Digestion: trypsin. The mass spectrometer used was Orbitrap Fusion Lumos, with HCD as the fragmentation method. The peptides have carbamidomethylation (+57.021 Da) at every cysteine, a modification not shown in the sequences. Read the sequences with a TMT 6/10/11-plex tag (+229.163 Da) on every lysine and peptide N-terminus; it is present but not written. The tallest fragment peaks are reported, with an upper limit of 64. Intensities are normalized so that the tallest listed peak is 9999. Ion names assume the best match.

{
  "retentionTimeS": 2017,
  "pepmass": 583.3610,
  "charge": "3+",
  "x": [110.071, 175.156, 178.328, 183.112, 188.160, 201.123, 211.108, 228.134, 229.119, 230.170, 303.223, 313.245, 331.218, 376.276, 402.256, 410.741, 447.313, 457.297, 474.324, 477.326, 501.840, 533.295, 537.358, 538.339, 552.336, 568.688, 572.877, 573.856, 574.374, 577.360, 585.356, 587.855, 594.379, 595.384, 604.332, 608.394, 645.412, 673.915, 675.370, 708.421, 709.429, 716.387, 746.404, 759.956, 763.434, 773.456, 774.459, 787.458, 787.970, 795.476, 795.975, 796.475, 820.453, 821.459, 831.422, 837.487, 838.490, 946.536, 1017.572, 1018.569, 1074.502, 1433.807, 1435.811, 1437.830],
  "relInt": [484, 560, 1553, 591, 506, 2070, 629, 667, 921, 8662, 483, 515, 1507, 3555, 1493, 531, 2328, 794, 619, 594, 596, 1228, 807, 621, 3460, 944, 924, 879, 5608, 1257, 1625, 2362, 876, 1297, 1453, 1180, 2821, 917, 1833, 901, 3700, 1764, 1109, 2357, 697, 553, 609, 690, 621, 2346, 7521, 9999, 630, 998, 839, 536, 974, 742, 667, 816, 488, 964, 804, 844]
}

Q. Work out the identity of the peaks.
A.
376.276  y1
477.326  y2
574.374  y3
645.412  y4
501.840  y5^2
537.358  y6^2
572.877  y7^2
608.394  y8^2
673.915  y9^2
709.429  y10^2
331.218  b1
402.256  b2
533.295  b3
604.332  b4
675.370  b5
746.404  b6
552.336  b7^2
587.855  b8^2
303.223  a1
577.360  parent-H2O^3
230.170  cleaved tag

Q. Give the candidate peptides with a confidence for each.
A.
- TAMAAAKAPTK, 0.99

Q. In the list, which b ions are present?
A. b1, b2, b3, b4, b5, b6, b7 and b8.

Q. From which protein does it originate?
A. Large ribosomal subunit protein eL24 (RPL24, P83731), residues 125 to 135.

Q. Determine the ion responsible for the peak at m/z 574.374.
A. m/z 574.374 = y3; the last 3 residues (PTK), charge 1+.

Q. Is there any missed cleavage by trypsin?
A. 1 left uncut: after K7.